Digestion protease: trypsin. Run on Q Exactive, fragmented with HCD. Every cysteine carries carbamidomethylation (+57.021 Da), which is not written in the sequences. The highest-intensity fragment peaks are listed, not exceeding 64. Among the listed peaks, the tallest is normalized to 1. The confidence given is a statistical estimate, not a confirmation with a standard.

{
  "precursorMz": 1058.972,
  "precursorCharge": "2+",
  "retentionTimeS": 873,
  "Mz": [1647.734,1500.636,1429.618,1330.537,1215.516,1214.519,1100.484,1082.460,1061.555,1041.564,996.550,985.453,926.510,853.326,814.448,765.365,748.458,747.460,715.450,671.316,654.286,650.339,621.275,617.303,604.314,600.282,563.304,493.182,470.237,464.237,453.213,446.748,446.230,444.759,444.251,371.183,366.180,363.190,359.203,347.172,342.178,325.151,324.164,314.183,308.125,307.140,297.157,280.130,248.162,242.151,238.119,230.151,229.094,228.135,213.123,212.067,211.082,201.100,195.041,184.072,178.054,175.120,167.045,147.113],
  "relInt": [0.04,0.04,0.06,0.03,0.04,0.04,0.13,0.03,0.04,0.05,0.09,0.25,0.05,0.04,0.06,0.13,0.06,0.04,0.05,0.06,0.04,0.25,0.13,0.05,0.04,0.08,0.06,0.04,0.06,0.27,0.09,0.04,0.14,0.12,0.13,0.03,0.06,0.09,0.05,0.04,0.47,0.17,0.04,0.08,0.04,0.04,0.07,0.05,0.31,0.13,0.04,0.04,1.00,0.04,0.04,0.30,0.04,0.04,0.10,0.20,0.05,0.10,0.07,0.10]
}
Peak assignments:
147.113 y1+ +K
248.162 y2+ +T
363.190 y3+ +D
464.237 y4+ +T
563.304 y5+ +V
650.339 y6+ +S
765.365 y7+ +D
985.453 y9+ +GY
1100.484 y10+ +N(deam)
1214.519 y11+ +N
1429.618 y13+ +TN
1500.636 y14+ +A
1647.734 y15+ +F
229.094 b2+ +NN
342.178 b3+ +I
470.237 b4+ +Q
617.303 b5+ +F
230.151 y2-H2O+
446.230 y4-H2O+
1082.460 y10-H2O+
211.082 b2-H2O+
212.067 b2-NH3+
324.164 b3-H2O+
325.151 b3-NH3+
453.213 b4-NH3+
600.282 b5-NH3+
671.316 b6-NH3+
201.100 a2+
314.183 a3+
228.135 internal-NI
242.151 internal-IQ
347.172 internal-QFA
1215.516 y11+ isotope
Putative peptide: NNIQFATNNN(deam)GYDSVTDTK 0.98
Chemical formula: C88H133N25O36
Matched intensity: 71%
Bond coverage: 15 of 18
Residues the ladder does not order: T7-N8, G11-Y12